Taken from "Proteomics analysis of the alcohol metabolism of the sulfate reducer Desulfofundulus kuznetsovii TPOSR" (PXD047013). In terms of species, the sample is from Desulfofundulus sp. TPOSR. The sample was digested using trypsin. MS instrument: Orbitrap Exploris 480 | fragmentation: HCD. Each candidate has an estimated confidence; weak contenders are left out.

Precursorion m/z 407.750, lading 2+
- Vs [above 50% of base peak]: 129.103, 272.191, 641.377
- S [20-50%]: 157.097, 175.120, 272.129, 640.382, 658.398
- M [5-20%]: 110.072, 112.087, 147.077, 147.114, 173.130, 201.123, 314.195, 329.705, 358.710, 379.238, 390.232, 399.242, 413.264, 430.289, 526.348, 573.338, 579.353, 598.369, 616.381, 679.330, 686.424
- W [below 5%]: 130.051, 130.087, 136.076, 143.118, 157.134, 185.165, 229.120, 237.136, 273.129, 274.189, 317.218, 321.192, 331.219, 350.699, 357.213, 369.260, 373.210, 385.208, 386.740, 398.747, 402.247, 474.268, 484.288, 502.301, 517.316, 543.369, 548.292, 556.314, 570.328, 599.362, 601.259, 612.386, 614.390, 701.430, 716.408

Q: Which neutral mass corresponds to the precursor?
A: 813.485 Da; that is (m/z − 1.00728) times 2.

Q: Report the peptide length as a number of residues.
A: Its length is 7 residues.

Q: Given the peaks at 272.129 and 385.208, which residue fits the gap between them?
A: The step is 113.079; leucine or isoleucine (L/I) has residue mass 113.084 and matches it.

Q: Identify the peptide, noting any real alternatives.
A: GVDIVRR, near certain, 99%

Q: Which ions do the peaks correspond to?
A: y1 = 175.120; y2 = 331.219; y3 = 430.289; y4 = 543.369; y4(2+) = 272.191; y5 = 658.398; y5(2+) = 329.705; y6(2+) = 379.238; b2 = 157.097; b3 = 272.129; b4 = 385.208; b6 = 640.382; y2-NH3 = 314.195; y3-NH3 = 413.264; y4-NH3 = 526.348; y5-NH3 = 641.377; y5-NH3(2+) = 321.192; a2 = 129.103; a4 = 357.213; a6 = 612.386; parent-H2O(2+) = 398.747; parent-NH3(2+) = 399.242; internal DI-CO = 201.123; internal DI = 229.120; internal IVR = 369.260; internal DIVR = 484.288; R-NH3 immonium = 112.087

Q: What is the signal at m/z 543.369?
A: The peak at m/z 543.369 is assigned to y4, which represents the last 4 residues (IVRR), charge 1+.

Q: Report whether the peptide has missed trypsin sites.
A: Total missed: 1 (after R6).

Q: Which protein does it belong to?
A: Chaperonin GroEL (groL, A0A6N7INE3, Desulfofundulus thermobenzoicus), residues 438 to 444; it is shared, with other genes numbering 1.

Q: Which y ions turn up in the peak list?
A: y1, y2, y3, y4, y5 and y6.